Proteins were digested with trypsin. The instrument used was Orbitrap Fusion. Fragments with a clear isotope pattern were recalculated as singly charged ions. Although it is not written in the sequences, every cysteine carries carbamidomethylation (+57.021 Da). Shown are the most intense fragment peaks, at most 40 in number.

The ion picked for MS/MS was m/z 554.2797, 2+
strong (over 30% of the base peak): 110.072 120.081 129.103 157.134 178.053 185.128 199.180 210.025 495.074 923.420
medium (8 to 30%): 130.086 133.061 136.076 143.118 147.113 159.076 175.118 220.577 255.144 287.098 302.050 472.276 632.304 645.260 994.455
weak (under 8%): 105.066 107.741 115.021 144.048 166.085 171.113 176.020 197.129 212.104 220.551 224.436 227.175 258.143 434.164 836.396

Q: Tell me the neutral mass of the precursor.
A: 1106.545 Da, where the mass equals 2 times (m/z − 1.00728).

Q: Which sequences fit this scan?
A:
- LASGFCPVEK, confident, 99%

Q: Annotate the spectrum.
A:
- y1, 147.113
- y4, 472.276
- y5, 632.304
- y7, 836.396
- y8, 923.420
- y9, 994.455
- b2, 185.128
- y1-H2O, 129.103
- y1-NH3, 130.086
- y2-H2O, 258.143
- a2, 157.134
- immonium F, 120.081